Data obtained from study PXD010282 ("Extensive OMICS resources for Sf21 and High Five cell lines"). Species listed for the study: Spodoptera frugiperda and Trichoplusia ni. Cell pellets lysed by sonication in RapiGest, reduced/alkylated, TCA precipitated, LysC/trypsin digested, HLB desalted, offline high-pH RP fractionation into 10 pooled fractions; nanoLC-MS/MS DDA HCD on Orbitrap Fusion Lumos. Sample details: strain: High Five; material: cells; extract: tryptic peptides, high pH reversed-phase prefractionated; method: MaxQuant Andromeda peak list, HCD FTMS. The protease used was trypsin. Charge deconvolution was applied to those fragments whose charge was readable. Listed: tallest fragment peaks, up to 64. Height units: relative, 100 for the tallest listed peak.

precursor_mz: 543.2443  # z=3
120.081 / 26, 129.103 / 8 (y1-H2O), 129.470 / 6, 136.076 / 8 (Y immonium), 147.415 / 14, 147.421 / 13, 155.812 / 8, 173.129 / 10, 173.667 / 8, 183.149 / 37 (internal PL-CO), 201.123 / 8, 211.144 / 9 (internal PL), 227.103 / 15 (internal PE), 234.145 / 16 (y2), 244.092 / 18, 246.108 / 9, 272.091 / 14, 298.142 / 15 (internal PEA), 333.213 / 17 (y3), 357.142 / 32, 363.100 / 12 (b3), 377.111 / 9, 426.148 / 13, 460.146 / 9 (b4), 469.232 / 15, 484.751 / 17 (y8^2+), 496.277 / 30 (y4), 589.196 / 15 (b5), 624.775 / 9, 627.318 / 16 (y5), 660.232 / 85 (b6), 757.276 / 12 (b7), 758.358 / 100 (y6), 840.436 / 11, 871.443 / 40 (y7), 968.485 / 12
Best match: SC(+57.02)DPEAPLMMYVSK (99%)
Modifications: carbamidomethylation on C2
Calculated monoisotopic mass: 1626.7092 Da
Intensity explained: 66%
Bond coverage: 10 of 13
Observed mass: 1626.711 Da
Order not shown by the fragments: S1-D3, S13-K14